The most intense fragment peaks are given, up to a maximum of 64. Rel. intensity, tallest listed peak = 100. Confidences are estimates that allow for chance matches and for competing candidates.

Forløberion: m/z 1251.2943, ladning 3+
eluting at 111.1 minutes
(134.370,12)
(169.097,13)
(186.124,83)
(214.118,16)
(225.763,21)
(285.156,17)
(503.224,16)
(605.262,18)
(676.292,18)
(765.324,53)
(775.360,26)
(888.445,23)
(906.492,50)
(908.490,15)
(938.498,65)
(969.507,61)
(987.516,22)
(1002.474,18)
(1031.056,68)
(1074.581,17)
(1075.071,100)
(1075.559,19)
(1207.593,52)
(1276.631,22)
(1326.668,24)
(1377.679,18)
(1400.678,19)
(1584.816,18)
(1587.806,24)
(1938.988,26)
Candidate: NVPAGTYDAVIVDSSDPIGPAQELFEKPFFESIAK (0.60); none of these (0.40)
Neutral mass: 3750.861 Da
Fragment annotation: a2 = 186.124, b2 = 214.118, y8 = 938.498, y17(2+) = 969.507, y19(2+) = 1074.581, y23(2+) = 1276.631, y13 = 1584.816

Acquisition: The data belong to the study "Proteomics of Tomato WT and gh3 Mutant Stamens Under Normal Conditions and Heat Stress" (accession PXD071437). Sample from Solanum lycopersicum. Conditions of this sample: strain: Micro-Tom; material: stamens from 10 mm floral buds. Peptides were generated by digestion with trypsin. MS/MS acquired on Q Exactive.